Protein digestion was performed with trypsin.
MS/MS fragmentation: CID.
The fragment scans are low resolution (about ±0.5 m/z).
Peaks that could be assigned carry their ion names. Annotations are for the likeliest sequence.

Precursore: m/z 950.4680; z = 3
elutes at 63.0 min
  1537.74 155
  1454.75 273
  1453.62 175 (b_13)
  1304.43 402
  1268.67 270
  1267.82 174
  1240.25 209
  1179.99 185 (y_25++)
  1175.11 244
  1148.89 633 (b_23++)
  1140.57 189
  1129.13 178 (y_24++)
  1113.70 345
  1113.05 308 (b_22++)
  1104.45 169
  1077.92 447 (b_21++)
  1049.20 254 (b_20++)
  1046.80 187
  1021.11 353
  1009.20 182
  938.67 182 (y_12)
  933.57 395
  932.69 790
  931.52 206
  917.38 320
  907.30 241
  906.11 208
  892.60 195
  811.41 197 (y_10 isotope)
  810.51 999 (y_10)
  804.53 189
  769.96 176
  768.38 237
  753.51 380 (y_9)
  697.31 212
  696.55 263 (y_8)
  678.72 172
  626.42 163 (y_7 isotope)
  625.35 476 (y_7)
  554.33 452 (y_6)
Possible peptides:
* NYTITVNGNVYDVTVEEGAGGAAPAAAPK [probable]
Mods: none | Formula: C124H193N33O44 | Explained intensity: 45% | Bond coverage: 9 of 28 | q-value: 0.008 | From protein: Biotin-requiring enzyme (SAMN02745229_02301, A0A1M5ZIS0) | Protein's organism: Butyrivibrio fibrisolvens | Order not shown by the fragments: N1-I4, V6-V13, T14-E17, G18-A19, P24-K29